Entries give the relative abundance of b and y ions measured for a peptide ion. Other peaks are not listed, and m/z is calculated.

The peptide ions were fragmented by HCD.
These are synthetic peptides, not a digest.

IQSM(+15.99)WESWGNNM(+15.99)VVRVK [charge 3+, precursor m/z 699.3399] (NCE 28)
927.935=100 [y15^2+]
242.150=52 [b2]
810.901=18 [y13^2+]
653.340=15 [y11^2+]
884.419=14 [y14^2+]
717.862=14 [y12^2+]
402.282=12 [y3]
1032.562=12 [y9]
329.182=12 [b3]
991.964=10 [y16^2+]
600.419=8 [y5]
147.113=8 [y1]
1305.673=4 [y11]
501.351=4 [y4]
516.785=4 [y9^2+]
609.824=3 [y10^2+]
662.297=3 [b5]

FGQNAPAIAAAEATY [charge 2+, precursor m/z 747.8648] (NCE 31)
283.129=100 [y2]
182.081=65 [y1]
518.236=62 [b5]
799.410=37 [b8]
870.447=30 [b9]
333.156=28 [b3]
941.484=25 [b10]
686.326=18 [b7]
447.199=16 [b4]
1012.521=14 [b11]
205.097=8 [b2]
354.166=8 [y3]
977.494=7 [y10]
1141.564=7 [b12]
696.320=6 [y7]
483.209=5 [y4]
615.289=5 [b6]
554.246=3 [y5]
809.404=3 [y8]

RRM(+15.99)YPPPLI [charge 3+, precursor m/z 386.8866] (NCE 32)
312.158=100 [b4^2+]
360.684=33 [b5^2+]
132.102=27 [y1]
409.211=15 [b6^2+]
457.737=11 [b7^2+]
230.626=4 [b3^2+]
514.279=2 [b8^2+]

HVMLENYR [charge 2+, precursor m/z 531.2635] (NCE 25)
825.392=100 [y6]
237.135=53 [b2]
924.461=27 [y7]
694.352=13 [y5]
175.119=5 [y1]
581.268=5 [y4]
368.175=4 [b3]
481.259=3 [b4]
452.225=3 [y3]
462.734=1 [y7^2+]
610.302=1 [b5]

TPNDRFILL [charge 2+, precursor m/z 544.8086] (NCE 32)
844.431=100 [b7]
890.509=72 [y7]
132.102=58 [y1]
245.186=56 [y2]
731.347=51 [b6]
494.285=40 [y8^2+]
422.719=40 [b7^2+]
366.177=34 [b6^2+]
957.515=29 [b8]
987.562=24 [y8]
199.108=17 [b2]
776.466=14 [y6]
584.279=14 [b5]
479.261=13 [b8^2+]
661.440=9 [y5]
292.643=4 [b5^2+]
428.178=3 [b4]

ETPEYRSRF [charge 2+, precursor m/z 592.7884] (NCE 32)
528.267=100 [y8^2+]
510.249=73 [b8^2+]
477.743=63 [y7^2+]
364.696=52 [y5^2+]
954.479=13 [y7]
231.098=12 [b2]
409.219=9 [y3]
776.357=4 [b6]
166.086=3 [y1]
728.384=3 [y5]
863.389=2 [b7]
857.426=2 [y6]
565.320=2 [y4]
322.187=2 [y2]

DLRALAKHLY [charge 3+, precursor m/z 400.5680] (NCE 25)
509.811=100 [b9^2+]
182.081=67 [y1]
453.269=60 [b8^2+]
456.257=23 [b4]
295.165=21 [y2]
631.356=17 [y5]
486.293=16 [y8^2+]
768.473=13 [b7]
569.341=11 [b5]
432.224=11 [y3]
560.319=9 [y4]
316.182=9 [y5^2+]
542.835=5 [y9^2+]
640.378=3 [b6]
228.632=3 [b4^2+]
193.113=2 [b3^2+]
285.174=2 [b5^2+]
372.724=2 [y6^2+]
229.118=2 [b2]
280.663=2 [y4^2+]
408.242=1 [y7^2+]
320.692=1 [b6^2+]
744.440=1 [y6]
905.532=1 [b8]
815.477=1 [y7]

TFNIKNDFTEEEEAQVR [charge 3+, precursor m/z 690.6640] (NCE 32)
731.368=100 [y6]
602.326=96 [y5]
860.411=92 [y7]
473.283=88 [y4]
249.123=53 [b2]
989.453=49 [y8]
363.166=38 [b3]
402.246=37 [y3]
175.119=33 [y1]
274.187=30 [y2]
833.415=30 [b7]
1090.501=23 [y9]
911.434=19 [y15^2+]
797.871=19 [y13^2+]
980.484=18 [b8]
476.250=16 [b4]
541.269=9 [b9^2+]
1081.531=9 [b9]
604.345=7 [b5]
1466.639=6 [y12]
854.413=6 [y14^2+]
417.211=6 [b7^2+]
1210.574=5 [b10]
799.354=5 [b13^2+]
605.791=5 [b10^2+]
718.388=4 [b6]
670.312=4 [b11^2+]
1468.659=3 [b12]
1237.570=3 [y10]
1352.596=3 [y11]
734.833=2 [b12^2+]
490.745=2 [b8^2+]
1339.616=2 [b11]
545.754=2 [y9^2+]
237.145=1 [y4^2+]
430.709=1 [y7^2+]
366.188=1 [y6^2+]

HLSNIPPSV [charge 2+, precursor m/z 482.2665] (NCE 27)
565.309=100 [b5]
399.224=83 [y4]
118.086=35 [y1]
302.171=26 [y3]
452.225=18 [b4]
662.362=14 [b6]
251.150=13 [b2]
846.447=12 [b8]
331.685=12 [b6^2+]
380.211=3 [b7^2+]
205.118=3 [y2]
283.158=2 [b5^2+]
338.182=1 [b3]
423.727=1 [b8^2+]